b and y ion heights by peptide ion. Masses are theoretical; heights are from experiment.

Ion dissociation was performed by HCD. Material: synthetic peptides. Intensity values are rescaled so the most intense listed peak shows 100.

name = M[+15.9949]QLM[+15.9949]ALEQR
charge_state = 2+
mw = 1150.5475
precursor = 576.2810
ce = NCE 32
#MZ	Intensity	Ion
175.1190	23	y1
276.1013	89	b2
303.1775	70	y2
382.1920	5	y6 2+
389.1853	57	b3
432.2201	59	y3
438.7340	8	y7 2+
502.7633	3	y8 2+
536.2207	7	b4
545.3042	53	y4
607.2578	5	b5
616.3413	100	y5
720.3419	2	b6
763.3767	84	y6
876.4608	67	y7
1004.5193	8	y8

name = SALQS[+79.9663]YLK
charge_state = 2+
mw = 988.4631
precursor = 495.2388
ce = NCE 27
#MZ	Intensity	Ion
147.1128	53	y1
159.0764	76	b2
260.1969	14	y2
272.1605	19	b3
359.6622	7	y5 2+
416.2042	84	y6 2+
423.2602	14	y3
451.7228	9	y7 2+
590.2585	34	y4
718.3171	33	y5
831.4012	100	y6
902.4383	7	y7

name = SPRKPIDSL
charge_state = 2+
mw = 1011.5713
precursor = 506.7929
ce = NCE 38
#MZ	Intensity	Ion
132.1019	50	y1
185.0921	9	b2
219.1339	69	y2
235.1477	6	b4 2+
283.6741	27	b5 2+
334.1609	6	y3
340.2161	43	b6 2+
341.1932	50	b3
397.7296	62	b7 2+
441.2456	36	b8 2+
463.2769	8	y8 2+
469.2881	100	b4
544.2977	7	y5
566.3409	16	b5
672.3926	4	y6
679.4250	78	b6
794.4519	76	b7
828.4938	5	y7
881.4839	13	b8
925.5466	4	y8

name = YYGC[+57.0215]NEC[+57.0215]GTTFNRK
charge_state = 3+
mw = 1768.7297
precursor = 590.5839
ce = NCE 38
#MZ	Intensity	Ion
147.1128	12	y1
303.2139	12	y2
327.1339	18	b2
333.1901	6	y5 2+
384.1554	6	b3
417.2568	29	y3
492.2400	18	y8 2+
556.7613	6	y9 2+
564.3253	47	y4
613.7828	18	y10 2+
665.3729	59	y5
693.7981	6	y11 2+
722.3088	29	y12 2+
766.4206	29	y6
803.8405	12	y13 2+
823.4421	100	y7
983.4727	76	y8
1112.5153	29	y9
1226.5582	29	y10

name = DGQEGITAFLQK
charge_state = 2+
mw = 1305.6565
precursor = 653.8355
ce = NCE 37
#MZ	Intensity	Ion
147.1128	38	y1
173.0557	100	b2
275.1714	78	y2
301.1143	82	b3
388.2554	95	y3
430.1569	18	b4
487.1783	11	b5
535.3239	72	y4
600.2624	2	b6
606.3610	44	y5
707.4086	95	y6
820.4927	15	y7
877.5142	54	y8
1006.5568	24	y9

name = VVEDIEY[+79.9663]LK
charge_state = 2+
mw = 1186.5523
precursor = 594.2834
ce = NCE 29
#MZ	Intensity	Ion
147.1128	7	y1
199.1441	57	b2
260.1969	6	y2
328.1867	6	b3
373.1802	2	y5 2+
443.2137	8	b4
495.2150	3	y7 2+
503.2265	19	y3
544.7492	6	y8 2+
556.2977	1	b5
632.2691	30	y4
745.3532	28	y5
860.3801	47	y6
989.4227	100	y7
1088.4911	20	y8

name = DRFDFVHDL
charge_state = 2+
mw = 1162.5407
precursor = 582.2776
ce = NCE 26
#MZ	Intensity	Ion
132.1019	2	y1
247.1288	7	y2
272.1353	1	b2
384.1878	32	y3
459.2169	60	b7 2+
483.2562	3	y4
516.7303	100	b8 2+
524.7642	22	y8 2+
534.2307	12	b4
630.3246	6	y5
681.2991	14	b5
745.3515	1	y6
780.3675	89	b6
892.4199	3	y7
917.4265	8	b7

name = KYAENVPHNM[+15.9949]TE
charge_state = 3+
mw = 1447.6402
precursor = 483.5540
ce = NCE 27
#MZ	Intensity	Ion
148.0604	75	y1
249.1081	21	y2
292.1656	7	b2
303.6477	11	b5 2+
353.1819	5	b6 2+
363.2027	5	b3
372.6527	2	y6 2+
470.2378	10	b8 2+
492.2453	19	b4
510.1864	3	y4
527.2593	56	b9 2+
600.7770	83	b10 2+
606.2882	100	b5
647.2454	3	y5
651.3008	43	b11 2+
705.3566	24	b6
744.2981	36	y6
939.4683	4	b8

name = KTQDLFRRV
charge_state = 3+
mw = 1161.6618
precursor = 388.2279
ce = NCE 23
#MZ	Intensity	Ion
345.7241	23	y5 2+
403.2376	2	y6 2+
467.2669	17	y7 2+
473.2354	6	b4
517.7907	100	y8 2+

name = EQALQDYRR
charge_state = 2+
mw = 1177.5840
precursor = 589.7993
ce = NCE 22
#MZ	Intensity	Ion
175.1190	25	y1
258.1085	8	b2
329.1456	8	b3
442.2296	8	b4
461.2487	12	y7 2+
494.2834	67	y3
525.2780	100	y8 2+
570.2882	4	b5
609.3104	17	y4
685.3151	38	b6
1004.4796	17	b8

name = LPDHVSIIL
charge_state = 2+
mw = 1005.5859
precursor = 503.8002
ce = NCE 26
#MZ	Intensity	Ion
132.1019	34	y1
245.1860	19	y2
325.1689	2	b6 2+
381.7109	11	b7 2+
438.2529	6	b8 2+
447.2582	1	y8 2+
463.2299	2	b4
562.2984	6	b5
649.3304	18	b6
762.4145	100	b7
875.4985	44	b8
893.5091	4	y8

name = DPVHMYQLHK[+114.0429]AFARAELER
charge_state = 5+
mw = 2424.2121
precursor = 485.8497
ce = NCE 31
#MZ	Intensity	Ion
175.1190	26	y1
213.0870	9	b2
304.1616	9	y2
372.1627	6	b6 2+
387.2169	8	y6 2+
417.2456	20	y3
422.7354	14	y7 2+
449.2143	14	b4
481.2601	38	y11 3+
496.2696	42	y8 2+
518.9548	33	y12 3+
531.7881	100	y9 2+
561.6410	20	y13 3+
615.9955	76	y14 3+
617.3253	16	y5
652.8571	74	y10 2+
659.6756	95	y15 3+
705.3619	53	y16 3+
721.3866	61	y11 2+
777.9286	29	y12 2+
841.9579	21	y13 2+
923.4896	23	y14 2+